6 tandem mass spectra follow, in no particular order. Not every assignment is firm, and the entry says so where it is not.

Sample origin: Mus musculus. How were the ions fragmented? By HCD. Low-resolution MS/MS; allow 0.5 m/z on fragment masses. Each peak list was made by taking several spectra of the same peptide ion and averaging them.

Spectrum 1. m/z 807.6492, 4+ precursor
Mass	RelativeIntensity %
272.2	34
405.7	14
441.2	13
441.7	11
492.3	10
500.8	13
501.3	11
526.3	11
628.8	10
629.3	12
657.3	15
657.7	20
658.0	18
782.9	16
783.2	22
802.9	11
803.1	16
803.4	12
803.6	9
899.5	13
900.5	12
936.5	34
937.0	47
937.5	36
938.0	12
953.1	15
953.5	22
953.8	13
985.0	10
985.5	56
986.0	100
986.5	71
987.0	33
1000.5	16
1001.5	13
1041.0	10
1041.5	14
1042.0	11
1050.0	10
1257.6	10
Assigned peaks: 272.2 is y2, 937.0 is y14^2, 985.5 is y15^2, 1050.0 is y16^2, 1000.5 is y16-98^2, 1257.6 is b9-98, 629.3 is b9-98^2, 953.8 is y21^3 or b21-98^3, 803.1 is precursor-18^4
Shortlist:
1. [+144.1021]-QPS[+79.9663]PS[+79.9663]K[+144.1021]GQPK[+144.1021]IVFSDAS[+79.9663]K[+144.1021]EAGPR | 45%
2. [+144.1021]-QPS[+79.9663]PS[+79.9663]K[+144.1021]GQPK[+144.1021]IVFS[+79.9663]DASK[+144.1021]EAGPR | 35%
3. [+144.1021]-QPS[+79.9663]PSK[+144.1021]GQPK[+144.1021]IVFS[+79.9663]DAS[+79.9663]K[+144.1021]EAGPR | 10%
Too few site-determining ions to place the modification firmly.
Protein: Protein bassoon (Bsn, O88737)

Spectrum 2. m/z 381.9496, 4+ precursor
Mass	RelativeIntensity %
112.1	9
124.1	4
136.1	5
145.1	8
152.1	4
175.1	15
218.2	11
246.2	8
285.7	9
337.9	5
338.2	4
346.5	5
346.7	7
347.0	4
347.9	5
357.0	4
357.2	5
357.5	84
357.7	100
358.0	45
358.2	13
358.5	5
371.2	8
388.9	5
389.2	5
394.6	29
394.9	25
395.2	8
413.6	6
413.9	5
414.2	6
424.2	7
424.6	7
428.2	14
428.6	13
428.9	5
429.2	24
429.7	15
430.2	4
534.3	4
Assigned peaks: 175.1 is y1, 246.2 is y2, 357.0 is b5^2, 394.6 is y9^3 or b9-98^3, 357.7 is precursor-98^4
Shortlist:
1. [+144.1021]-QAVLREDS[+79.9663]RAR | 90%
Protein: von Willebrand factor A domain-containing protein 2 (Vwa2, Q70UZ7)

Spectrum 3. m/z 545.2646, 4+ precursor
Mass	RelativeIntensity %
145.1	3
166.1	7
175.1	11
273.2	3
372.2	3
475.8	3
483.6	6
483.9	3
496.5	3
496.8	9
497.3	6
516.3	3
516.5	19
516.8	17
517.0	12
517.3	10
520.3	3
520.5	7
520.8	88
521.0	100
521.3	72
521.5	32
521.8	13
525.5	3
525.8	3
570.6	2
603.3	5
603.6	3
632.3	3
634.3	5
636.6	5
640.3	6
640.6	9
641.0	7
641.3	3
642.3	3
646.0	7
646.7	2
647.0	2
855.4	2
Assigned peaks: 175.1 is y1, 166.1 is y2^2, 496.8 is y7^2, 855.4 is y12-98^2, 521.0 is precursor-98^4
Shortlist:
1. [+144.1021]-LLK[+144.1021]S[+79.9663]YNVT[+79.9663]IGT[+79.9663]ERR | 75%
2. [+144.1021]-LLK[+144.1021]SY[+79.9663]NVT[+79.9663]IGT[+79.9663]ERR | 15%
Too few site-determining ions to place the modification firmly.
Protein: Protection of telomeres protein 1 (Pot1, Q91WC1)

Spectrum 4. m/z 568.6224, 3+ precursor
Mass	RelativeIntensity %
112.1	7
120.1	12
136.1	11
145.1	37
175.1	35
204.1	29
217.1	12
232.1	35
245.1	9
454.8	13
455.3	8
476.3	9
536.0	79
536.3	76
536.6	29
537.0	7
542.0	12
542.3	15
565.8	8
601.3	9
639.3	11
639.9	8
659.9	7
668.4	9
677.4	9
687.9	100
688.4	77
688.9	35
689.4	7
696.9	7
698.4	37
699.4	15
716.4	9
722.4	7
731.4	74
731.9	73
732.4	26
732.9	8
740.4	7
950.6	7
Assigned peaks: 175.1 is y1, 232.1 is y2, 601.3 is y4, 698.4 is y5, 687.9 is b9-98^2, 716.4 is b10-98^2, 454.8 is y7^2 or b6-98^2, 536.0 is precursor-98^3, 699.4 is y5+i
Shortlist:
1. [+144.1021]-Y[+79.9663]QT[+79.9663]VPLPPK[+144.1021]GR | 60%
2. anything else | 40%

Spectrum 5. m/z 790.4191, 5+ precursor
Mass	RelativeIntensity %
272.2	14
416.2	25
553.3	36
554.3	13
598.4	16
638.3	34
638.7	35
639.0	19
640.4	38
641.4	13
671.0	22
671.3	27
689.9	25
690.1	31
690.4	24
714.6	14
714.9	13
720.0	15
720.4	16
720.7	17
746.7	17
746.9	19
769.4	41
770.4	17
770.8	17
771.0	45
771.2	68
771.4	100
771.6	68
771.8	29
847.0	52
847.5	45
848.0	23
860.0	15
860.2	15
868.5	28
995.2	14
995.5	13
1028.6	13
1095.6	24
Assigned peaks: 416.2 is b3, 638.7 is y14-98^3, 1095.6 is b9-17, 671.0 is b11^2 or y14^3, 771.2 is precursor-98^5
Shortlist:
1. [+144.1021]-SAIPPYNPQLDHHS[+79.9663]RRYFRS[+79.9663]RVVPPILRK[+144.1021] | 15%
2. [+144.1021]-SAIPPY[+79.9663]NPQLDHHSRRYFRS[+79.9663]RVVPPILRK[+144.1021] | 10%
3. [+144.1021]-S[+79.9663]AIPPYNPQLDHHSRRYFRS[+79.9663]RVVPPILRK[+144.1021] | 10%
4. [+144.1021]-SAIPPY[+79.9663]NPQLDHHS[+79.9663]RRYFRSRVVPPILRK[+144.1021] | 5%
5. anything else | 60%
Too few site-determining ions to place the modification firmly.

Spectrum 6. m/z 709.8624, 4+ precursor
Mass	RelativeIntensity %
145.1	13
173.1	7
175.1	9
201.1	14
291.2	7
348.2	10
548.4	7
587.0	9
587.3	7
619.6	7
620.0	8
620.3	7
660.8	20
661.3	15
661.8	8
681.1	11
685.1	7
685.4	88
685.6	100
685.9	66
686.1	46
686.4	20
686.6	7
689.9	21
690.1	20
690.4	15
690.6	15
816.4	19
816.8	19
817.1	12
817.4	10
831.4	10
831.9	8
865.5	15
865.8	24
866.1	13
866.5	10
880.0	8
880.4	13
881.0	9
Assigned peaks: 291.2 is y1, 681.1 is y10^2, 620.0 is y16^3, 880.4 is b16^2, 689.9 is b13-98^2, 831.4 is b16-98^2, 685.6 is precursor-98^4
Shortlist:
1. [+144.1021]-M[+15.9949]PST[+79.9663]PQPPNSAGAVSPTGIK[+144.1021]NEK[+144.1021] | 35%
2. [+144.1021]-M[+15.9949]PS[+79.9663]TPQPPNSAGAVSPTGIK[+144.1021]NEK[+144.1021] | 15%
3. anything else | 50%
Too few site-determining ions to place the modification firmly.